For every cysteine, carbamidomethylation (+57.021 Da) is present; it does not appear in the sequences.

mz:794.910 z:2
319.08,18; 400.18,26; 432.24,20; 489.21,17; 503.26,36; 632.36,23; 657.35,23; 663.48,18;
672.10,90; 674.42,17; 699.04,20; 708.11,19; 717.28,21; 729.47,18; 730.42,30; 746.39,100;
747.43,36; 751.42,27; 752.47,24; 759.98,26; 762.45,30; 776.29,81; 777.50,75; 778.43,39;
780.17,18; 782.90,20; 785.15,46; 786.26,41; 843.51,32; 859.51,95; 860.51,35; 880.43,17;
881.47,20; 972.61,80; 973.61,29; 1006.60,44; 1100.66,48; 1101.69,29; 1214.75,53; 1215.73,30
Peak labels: y3+ = 319.08 | y4+ = 432.24 | y5+ = 503.26 | y6+ = 632.36 | y7+ = 746.39 | y8+ = 859.51 | y9+ = 972.61 | y10+ = 1100.66 | y11+ = 1214.75 | y12++ = 672.10 | b4+ = 489.21 | b6+ = 730.42 | b7+ = 843.51 | b13++ = 708.11 | y13++ or y7-NH3+ = 729.47 | y7+ M+1 = 747.43 | y8+ M+1 = 860.51 | y9+ M+1 = 973.61 | y10+ M+1 = 1101.69 | y11+ M+1 = 1215.73
First choice: MDKNQLINEALSGR
P(correct): 99%
Formula: C65H113N21O23S
Calculated monoisotopic mass: 1587.8039 Da
Share of listed intensity explained: 57%
Observed mass: 1587.805 Da

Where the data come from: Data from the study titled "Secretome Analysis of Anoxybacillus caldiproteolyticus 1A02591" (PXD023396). This sample is of Thermaerobacillus caldiproteolyticus origin. Conditions of this sample: strain: 1A02591; material: culture supernatant (secretome); medium: casein medium (0.3% casein, 0.2% yeast extract, artificial seawater, pH 7.5); time: 12 h growth at 55°C; extract: TCA/acetone precipitated proteins, trypsin digest; genome: JAEILW000000000. Proteins were proteolysed with trypsin. The instrument in this experiment was LTQ Orbitrap Elite; ions were fragmented by CID. Fragment m/z values are accurate only to about 0.5.